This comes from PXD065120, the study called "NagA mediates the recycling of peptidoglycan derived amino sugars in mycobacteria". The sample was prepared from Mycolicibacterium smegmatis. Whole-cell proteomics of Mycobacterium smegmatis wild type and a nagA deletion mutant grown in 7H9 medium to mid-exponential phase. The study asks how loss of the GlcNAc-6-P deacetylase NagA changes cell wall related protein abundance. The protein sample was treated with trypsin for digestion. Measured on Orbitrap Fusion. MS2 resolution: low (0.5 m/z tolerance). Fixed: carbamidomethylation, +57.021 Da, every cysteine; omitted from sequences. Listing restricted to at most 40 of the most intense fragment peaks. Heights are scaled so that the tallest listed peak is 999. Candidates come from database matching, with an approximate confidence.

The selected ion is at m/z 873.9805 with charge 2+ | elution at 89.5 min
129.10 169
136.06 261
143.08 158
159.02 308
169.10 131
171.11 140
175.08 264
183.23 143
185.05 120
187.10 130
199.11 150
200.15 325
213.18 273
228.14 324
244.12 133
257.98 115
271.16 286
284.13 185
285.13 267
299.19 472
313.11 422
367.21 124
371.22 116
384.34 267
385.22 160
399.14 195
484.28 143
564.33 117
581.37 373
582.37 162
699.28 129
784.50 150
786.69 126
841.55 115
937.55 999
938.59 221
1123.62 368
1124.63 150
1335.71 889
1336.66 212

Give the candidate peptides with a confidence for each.
VAGALPDWPTGTPPVLR (0.99)

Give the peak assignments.
y1 at 175.08; y4 at 484.28; y5 at 581.37; y9 at 937.55; y10 at 1123.62; y12 at 1335.71; b2 at 171.11; b3 at 228.14; b4 at 299.19; y5-NH3 at 564.33; a2 at 143.08; a3 at 200.15; a5 at 384.34; a4 or y2-NH3 at 271.16; Imm-W at 159.02; y5 isotope at 582.37; y9 isotope at 938.59; y10 isotope at 1124.63; y12 isotope at 1336.66

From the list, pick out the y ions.
y1, y4, y5, y9, y10 and y12.